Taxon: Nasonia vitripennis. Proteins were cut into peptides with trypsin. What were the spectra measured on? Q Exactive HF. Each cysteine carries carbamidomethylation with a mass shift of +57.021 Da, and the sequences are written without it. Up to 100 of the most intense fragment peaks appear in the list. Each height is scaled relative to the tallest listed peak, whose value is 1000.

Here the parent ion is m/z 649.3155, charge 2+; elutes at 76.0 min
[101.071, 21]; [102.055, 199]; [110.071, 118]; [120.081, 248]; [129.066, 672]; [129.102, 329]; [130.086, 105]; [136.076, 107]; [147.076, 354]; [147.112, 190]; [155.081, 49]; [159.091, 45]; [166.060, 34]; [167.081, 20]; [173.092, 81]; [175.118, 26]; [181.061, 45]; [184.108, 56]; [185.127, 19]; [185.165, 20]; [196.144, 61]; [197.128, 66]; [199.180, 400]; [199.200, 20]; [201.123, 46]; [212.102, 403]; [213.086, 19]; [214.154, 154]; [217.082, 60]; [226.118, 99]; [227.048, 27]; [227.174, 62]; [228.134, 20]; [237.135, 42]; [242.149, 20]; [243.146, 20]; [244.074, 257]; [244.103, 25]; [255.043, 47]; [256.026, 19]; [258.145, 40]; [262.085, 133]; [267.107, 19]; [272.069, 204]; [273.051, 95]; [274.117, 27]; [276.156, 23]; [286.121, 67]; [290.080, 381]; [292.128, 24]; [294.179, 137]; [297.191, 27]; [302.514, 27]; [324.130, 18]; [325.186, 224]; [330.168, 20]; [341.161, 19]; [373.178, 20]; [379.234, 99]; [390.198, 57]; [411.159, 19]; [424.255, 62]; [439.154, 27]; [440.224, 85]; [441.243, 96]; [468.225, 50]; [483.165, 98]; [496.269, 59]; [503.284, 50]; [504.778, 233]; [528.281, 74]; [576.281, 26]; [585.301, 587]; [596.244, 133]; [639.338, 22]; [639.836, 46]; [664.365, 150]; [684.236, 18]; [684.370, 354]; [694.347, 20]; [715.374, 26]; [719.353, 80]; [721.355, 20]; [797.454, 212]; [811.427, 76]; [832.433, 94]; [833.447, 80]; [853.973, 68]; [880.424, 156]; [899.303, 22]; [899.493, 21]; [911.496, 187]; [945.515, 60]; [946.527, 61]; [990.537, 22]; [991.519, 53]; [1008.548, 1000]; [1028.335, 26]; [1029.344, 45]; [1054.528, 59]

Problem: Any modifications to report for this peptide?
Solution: The answer is no.

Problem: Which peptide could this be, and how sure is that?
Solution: ECPNLVGSFFK, probability 0.99

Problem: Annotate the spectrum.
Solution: 147.112 -> y1, 294.179 -> y2, 441.243 -> y3, 528.281 -> y4, 585.301 -> y5, 684.370 -> y6, 797.454 -> y7, 911.496 -> y8, 1008.548 -> y9, 504.778 -> y9 2+, 290.080 -> b2, 129.102 -> y1-H2O, 130.086 -> y1-NH3, 990.537 -> y9-H2O, 991.519 -> y9-NH3, 496.269 -> y9-NH3 2+, 576.281 -> y10-NH3 2+, 272.069 -> b2-H2O, 483.165 -> b4-H2O, 596.244 -> b5-H2O, 102.055 -> a1, 262.085 -> a2, 184.108 -> int(PN-CO), 212.102 -> int(PN), 228.134 -> int(NL), 274.117 -> int(GSF-H2O), 292.128 -> int(GSF), 325.186 -> int(PNL), 424.255 -> int(PNLV), 120.081 -> F immonium

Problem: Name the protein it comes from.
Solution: Uncharacterized protein (100114898, A0A7M6UM73), residues 68 to 78.

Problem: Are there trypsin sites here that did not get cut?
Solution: There are none.